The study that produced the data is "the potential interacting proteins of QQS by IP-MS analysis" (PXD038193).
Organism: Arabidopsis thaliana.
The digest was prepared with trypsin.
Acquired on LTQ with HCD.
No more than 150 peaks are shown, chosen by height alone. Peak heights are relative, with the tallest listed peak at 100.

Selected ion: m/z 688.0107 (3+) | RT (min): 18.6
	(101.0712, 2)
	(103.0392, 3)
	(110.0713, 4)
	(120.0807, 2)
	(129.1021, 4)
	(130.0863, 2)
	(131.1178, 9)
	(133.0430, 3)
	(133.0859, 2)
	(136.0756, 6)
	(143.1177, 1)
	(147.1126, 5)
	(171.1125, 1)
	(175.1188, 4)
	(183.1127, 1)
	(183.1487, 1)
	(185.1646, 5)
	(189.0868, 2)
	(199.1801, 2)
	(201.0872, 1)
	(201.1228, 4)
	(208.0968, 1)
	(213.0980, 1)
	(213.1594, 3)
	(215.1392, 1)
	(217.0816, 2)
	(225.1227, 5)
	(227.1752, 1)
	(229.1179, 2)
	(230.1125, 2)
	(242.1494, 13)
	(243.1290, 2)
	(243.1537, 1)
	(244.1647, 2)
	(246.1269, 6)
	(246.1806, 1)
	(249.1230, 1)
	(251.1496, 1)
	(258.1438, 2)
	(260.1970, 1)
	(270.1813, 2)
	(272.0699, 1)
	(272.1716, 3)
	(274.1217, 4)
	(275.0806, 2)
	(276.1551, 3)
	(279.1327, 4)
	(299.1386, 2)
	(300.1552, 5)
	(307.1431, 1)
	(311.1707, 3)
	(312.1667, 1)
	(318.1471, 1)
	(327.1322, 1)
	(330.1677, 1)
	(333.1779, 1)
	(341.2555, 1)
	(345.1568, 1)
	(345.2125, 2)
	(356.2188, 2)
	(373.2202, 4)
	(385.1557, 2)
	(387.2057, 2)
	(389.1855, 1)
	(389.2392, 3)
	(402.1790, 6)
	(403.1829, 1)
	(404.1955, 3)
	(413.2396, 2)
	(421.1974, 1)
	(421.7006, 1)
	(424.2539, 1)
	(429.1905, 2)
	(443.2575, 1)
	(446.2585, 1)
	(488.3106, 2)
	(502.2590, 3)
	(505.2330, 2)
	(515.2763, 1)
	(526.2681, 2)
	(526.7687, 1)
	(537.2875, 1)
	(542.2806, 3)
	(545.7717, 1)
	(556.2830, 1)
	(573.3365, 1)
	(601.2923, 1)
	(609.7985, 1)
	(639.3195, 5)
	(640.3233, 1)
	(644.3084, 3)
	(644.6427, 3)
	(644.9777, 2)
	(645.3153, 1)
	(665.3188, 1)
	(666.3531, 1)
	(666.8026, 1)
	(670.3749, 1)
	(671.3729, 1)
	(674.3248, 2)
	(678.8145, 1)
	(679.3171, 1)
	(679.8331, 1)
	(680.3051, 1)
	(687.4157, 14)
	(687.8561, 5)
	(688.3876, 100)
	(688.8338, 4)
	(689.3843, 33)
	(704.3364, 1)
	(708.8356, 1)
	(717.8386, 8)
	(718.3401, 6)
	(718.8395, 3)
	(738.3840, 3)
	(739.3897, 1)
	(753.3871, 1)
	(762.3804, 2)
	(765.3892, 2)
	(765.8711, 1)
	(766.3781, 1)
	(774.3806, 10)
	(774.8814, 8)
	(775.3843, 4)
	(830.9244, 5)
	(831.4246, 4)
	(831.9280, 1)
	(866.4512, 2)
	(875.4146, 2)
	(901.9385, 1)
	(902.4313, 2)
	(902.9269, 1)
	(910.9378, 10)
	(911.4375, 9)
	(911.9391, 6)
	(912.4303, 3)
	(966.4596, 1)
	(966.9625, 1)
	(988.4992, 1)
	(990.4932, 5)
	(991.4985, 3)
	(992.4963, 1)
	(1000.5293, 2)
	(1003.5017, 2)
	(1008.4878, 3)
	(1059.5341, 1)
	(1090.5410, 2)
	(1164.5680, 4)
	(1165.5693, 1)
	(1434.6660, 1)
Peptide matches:
1) LQC[Carbamidomethyl]ILSEQSHQVHETPR: 0.99
Modifications: carbamidomethylation on C3
Chemical formula: C86H140N28O29S
Mass error: +2.0 ppm
Explained intensity: 31%
Bonds covered: 15 of 16
Order not fixed by the main ion series: L1-Q2
Fragment matches: 101.0712 (imm(Q)), 110.0713 (imm(H)), 133.0430 (imm(C(cam))), 175.1188 (y1), 225.1227 (b2-NH3), 242.1494 (b2), 243.1537 (b2 13C), 272.1716 (y2), 330.1677 (internal-LSE), 373.2202 (y3), 385.1557 (b3-NH3), 387.2057 (internal-C[Carbamidomethyl]IL), 402.1790 (b3), 403.1829 (b3 13C), 502.2590 (y4), 545.7717 (y9++), 601.2923 (y10-NH3++), 609.7985 (y10++), 639.3195 (y5), 640.3233 (y5 13C), 665.3188 (y11-H2O++), 674.3248 (y11++), 708.8356 (y12-H2O++), 717.8386 (y12++), 718.3401 (y12++ 13C), 718.8395 (y12++ 13C2), 738.3840 (y6), 739.3897 (y6 13C), 765.8711 (y13-NH3++), 766.3781 (y13-NH3++ 13C), 774.3806 (y13++), 774.8814 (y13++ 13C), 775.3843 (y13++ 13C2), 830.9244 (y14++), 831.4246 (y14++ 13C), 831.9280 (y14++ 13C2), 866.4512 (y7), 901.9385 (y15-H2O++), 902.4313 (y15-NH3++), 902.9269 (y15-NH3++ 13C), 910.9378 (y15++), 911.4375 (y15++ 13C), 911.9391 (y15++ 13C2), 966.4596 (y16-NH3++), 966.9625 (y16-NH3++ 13C), 1003.5017 (y8), 1090.5410 (y9), 1434.6660 (y12)